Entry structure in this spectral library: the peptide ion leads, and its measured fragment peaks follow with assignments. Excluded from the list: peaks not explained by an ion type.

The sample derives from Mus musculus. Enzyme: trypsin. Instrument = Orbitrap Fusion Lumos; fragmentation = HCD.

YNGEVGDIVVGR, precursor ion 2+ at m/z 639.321
136.076 41 Imm-Y
175.119 12 y1
232.140 4 y2
286.139 6 internal-GEV
331.207 4 y3
430.276 5 y4
543.363 19 y5
715.410 35 y7
814.481 25 y8
943.517 7 y9
1000.541 100 y10
How sure: 0.90

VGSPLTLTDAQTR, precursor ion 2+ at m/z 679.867
129.102 18 a2
157.097 11 b2
175.119 16 y1
183.149 24 internal-PL-CO
185.091 4 internal-SP
187.143 4 internal-LT-CO
197.128 3 internal-LT-H2O
211.144 16 internal-PL
215.138 6 internal-LT
226.117 4 b3-H2O
244.128 7 b3
280.166 14 internal-SPL-H2O
294.180 11 internal-PLT-H2O
298.177 3 internal-SPL
312.190 14 internal-PLT
341.181 4 b4
475.260 27 y4
549.301 13 y10-H2O++
590.287 16 y5
592.814 6 y11-H2O++
691.336 55 y6
786.402 5 y7-H2O
804.420 47 y7
887.457 5 y8-H2O
905.468 100 y8
1018.555 25 y9
1115.601 18 y10
1184.614 3 b12
1259.663 8 y12
How sure: 0.99

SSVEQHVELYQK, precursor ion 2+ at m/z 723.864
110.070 12 Imm-H
129.102 28 y1-H2O
130.086 17 y1-NH3
136.076 100 Imm-Y
201.122 9 internal-VE-CO
229.117 10 internal-VE
256.128 29 b3-H2O
257.160 15 y2-H2O
258.144 34 y2-NH3
275.170 14 y2
292.129 10 internal-YQ
385.172 17 b4-H2O
403.188 12 b4
438.236 18 y3
479.261 10 internal-HVEL
551.320 12 y4
640.305 14 a6
668.299 22 b6
680.364 33 y5
715.361 10 precursor-NH3++
767.361 19 b7
779.435 18 y6
896.411 40 b8
916.489 34 y7
991.503 14 b9-H2O
1009.495 38 b9
1027.512 12 y8-NH3
1044.552 10 y8
1172.566 16 b10
1173.567 19 y9
1300.603 8 b11
How sure: 0.99

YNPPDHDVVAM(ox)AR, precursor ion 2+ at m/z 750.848
110.070 6 Imm-H
136.076 16 Imm-Y
175.118 12 y1
246.155 4 y2
253.093 4 internal-DH
261.086 5 b2-NH3
278.114 22 b2
310.139 10 internal-PPD
425.728 4 y8-CH4SO++
457.728 9 y8++
464.228 3 y4
499.298 5 y5-CH4SO
515.244 3 y9++
531.765 14 y10-CH4SO++
555.260 3 y10-NH3++
562.221 8 internal-PPDHD
563.302 4 y5
563.769 19 y10++
580.295 87 y11-CH4SO++
598.365 11 y6-CH4SO
603.289 10 y11-H2O++
612.295 100 y11++
662.364 9 y6
741.850 5 precursor-H2O++
742.343 5 precursor-NH3++
760.359 4 y7-NH3
777.386 8 y7
850.452 12 y8-CH4SO
914.450 12 y8
965.479 7 y9-CH4SO
1029.484 7 y9
1062.534 24 y10-CH4SO
1126.527 17 y10
1159.586 12 y11-CH4SO
1223.586 7 y11
How sure: 0.99